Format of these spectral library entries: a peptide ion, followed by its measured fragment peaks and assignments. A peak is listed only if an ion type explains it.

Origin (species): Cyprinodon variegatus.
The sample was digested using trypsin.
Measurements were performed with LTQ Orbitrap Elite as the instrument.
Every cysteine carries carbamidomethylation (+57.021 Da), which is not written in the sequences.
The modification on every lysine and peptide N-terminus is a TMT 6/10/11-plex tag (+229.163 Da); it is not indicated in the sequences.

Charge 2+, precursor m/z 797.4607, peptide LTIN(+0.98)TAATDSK
230.1702 100 tag ion
315.2596 29 a1
343.2542 30 b1
359.1567 3 int. N(+0.98)TAA
376.2753 12 y1
416.3079 8 a2
444.3022 30 b2
463.3079 32 y2
529.3908 7 a3
557.3860 11 b3
578.3342 8 y3
672.4126 39 b4
679.3823 7 y4
750.4161 8 y5
773.4589 8 b5
821.4539 9 y6
844.4950 6 b6
922.5039 36 y7
1020.4962 4 y8-NH3
1037.5254 20 y8
1593.9033 12 parent
Conf.: 99%